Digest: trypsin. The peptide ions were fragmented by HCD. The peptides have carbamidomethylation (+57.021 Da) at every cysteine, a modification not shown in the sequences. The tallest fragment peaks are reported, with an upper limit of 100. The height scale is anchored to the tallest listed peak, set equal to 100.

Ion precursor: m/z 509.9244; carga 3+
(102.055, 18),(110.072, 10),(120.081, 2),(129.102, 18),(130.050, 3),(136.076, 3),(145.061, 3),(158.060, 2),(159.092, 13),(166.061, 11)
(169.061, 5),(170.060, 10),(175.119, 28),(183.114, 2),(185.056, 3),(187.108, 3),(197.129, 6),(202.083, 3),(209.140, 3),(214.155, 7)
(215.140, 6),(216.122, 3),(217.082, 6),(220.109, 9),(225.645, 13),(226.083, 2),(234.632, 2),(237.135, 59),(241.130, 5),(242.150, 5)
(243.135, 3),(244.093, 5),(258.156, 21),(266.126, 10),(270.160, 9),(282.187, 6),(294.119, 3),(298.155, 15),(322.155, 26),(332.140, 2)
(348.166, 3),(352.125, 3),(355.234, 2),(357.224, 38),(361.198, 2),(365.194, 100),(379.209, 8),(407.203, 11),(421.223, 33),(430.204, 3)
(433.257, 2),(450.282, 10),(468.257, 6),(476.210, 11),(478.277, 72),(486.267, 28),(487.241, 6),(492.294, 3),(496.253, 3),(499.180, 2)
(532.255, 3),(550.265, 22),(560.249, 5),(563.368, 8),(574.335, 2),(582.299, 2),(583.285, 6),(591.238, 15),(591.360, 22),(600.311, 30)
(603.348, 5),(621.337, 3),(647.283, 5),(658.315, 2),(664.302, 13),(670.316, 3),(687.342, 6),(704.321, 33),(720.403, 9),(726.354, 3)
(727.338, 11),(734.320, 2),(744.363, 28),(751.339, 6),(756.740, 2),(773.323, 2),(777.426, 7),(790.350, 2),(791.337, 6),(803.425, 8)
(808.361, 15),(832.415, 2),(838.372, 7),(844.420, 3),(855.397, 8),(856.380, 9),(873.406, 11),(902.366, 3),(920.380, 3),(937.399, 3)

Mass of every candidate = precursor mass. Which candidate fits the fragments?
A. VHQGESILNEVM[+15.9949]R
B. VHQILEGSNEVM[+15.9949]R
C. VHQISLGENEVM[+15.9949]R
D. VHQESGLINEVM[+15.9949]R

Best fit: B
Matched b and y ions: 8 for A, 14 for B, 9 for C and 8 for D.

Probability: 0.99
Fragment assignments: 102.055: imm E, 110.072: imm H, 145.061: int(GS), 175.119: y1, 202.083: int(SN), 209.140: a2, 214.155: int(QI-CO), 215.140: int(LE-CO), 226.083: int(NE-H2O), 237.135: b2, 242.150: int(QI), 243.135: int(LE), 244.093: int(NE), 258.156: y2-CH4SO, 266.126: int(HQ), 322.155: y2, 348.166: b3-NH3, 355.234: int(QIL), 357.224: y3-CH4SO, 365.194: b3, 379.209: int(HQI), 421.223: y3, 450.282: a4, 478.277: b4, 486.267: y4-CH4SO, 492.294: int(HQIL), 532.255: y4-H2O, 550.265: y4, 563.368: a5, 574.335: b5-NH3, 591.360: b5, 600.311: y5-CH4SO, 647.283: y5-NH3, 664.302: y5, 687.342: y6-CH4SO, 720.403: b6, 734.320: y6-NH3, 744.363: y7-CH4SO, 751.339: y6, 777.426: b7, 790.350: y7-H2O, 791.337: y7-NH3, 808.361: y7, 873.406: y8-CH4SO, 920.380: y8-NH3, 937.399: y8